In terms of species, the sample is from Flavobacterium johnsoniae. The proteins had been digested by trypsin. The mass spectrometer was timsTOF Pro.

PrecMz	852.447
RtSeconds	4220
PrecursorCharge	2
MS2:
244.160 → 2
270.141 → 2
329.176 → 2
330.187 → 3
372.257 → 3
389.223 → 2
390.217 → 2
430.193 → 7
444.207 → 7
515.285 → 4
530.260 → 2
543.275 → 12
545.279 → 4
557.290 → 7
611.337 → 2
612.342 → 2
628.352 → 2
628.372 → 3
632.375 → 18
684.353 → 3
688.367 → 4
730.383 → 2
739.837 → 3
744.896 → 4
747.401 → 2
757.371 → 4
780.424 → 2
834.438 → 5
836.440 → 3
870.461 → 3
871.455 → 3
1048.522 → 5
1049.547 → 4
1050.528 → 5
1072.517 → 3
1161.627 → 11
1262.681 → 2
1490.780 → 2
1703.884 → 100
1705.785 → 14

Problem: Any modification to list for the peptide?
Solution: No, none.

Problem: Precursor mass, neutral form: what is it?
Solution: 1702.879 Da, found by subtracting 1.00728 from the m/z and multiplying the difference by 2.

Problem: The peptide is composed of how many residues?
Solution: The peptide has 16 residues.

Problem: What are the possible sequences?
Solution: SGAIDVIDVSDPYKPK (99%)

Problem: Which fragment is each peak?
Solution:
b4 329.176
y3 372.257
b5 444.207
b6 543.275
y5 632.375
y12 2+ 688.367
y6-NH3 730.383
y13 2+ 744.896
y6 747.401
y14 2+ 780.424
y7 834.438
b9 870.461
y9 1048.522
b11 1072.517
y10 1161.627
precursor 1703.884